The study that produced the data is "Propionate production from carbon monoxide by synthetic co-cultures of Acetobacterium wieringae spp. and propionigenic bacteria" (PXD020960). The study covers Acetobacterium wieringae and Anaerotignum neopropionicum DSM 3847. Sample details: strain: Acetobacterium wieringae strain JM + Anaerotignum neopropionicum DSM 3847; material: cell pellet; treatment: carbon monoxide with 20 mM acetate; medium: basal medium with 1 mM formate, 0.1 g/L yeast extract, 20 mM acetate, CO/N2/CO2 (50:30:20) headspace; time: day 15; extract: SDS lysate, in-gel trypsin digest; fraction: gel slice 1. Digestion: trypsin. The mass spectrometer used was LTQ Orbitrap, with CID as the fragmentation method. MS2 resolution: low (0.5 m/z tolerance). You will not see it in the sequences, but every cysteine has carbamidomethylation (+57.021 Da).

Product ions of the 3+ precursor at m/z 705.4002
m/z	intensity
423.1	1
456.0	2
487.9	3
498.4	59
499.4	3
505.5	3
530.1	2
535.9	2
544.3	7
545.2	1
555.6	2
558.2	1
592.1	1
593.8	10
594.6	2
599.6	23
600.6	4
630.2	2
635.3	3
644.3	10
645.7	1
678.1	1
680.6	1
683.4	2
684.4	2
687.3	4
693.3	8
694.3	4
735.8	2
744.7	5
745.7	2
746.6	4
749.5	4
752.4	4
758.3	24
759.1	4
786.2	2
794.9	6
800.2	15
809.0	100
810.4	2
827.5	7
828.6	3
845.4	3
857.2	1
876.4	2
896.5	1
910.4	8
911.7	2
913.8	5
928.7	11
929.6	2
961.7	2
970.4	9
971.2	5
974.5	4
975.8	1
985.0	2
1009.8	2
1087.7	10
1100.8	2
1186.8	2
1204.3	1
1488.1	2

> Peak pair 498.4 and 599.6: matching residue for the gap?
A residue mass of 101.0, that of threonine (T), matches the observed gap of 101.2.

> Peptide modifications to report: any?
No, there is none to report.

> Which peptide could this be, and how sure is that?
KGENIGFVEIVTDLTPIIR
Match probability: 99%

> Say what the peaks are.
{"809.0": "b15++", "498.4": "y4", "758.3": "b14++ or y13++", "599.6": "y5", "800.2": "b15-H2O++", "928.7": "y8", "644.3": "b12++", "593.8": "b11++", "1087.7": "b10", "970.4": "b18++", "693.3": "b13-H2O++ or b13-NH3++", "544.3": "b10++", "600.6": "y5 iso1", "974.5": "b9", "746.6": "b7", "499.4": "y4 iso1", "487.9": "b9++", "845.4": "b8", "505.5": "y9-H2O++", "961.7": "b18-H2O++", "1186.8": "b11", "929.6": "y8 iso1"}

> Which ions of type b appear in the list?
b7, b8, b9, b10, b11, b12, b15 and b18.

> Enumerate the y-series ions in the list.
y4, y5 and y8.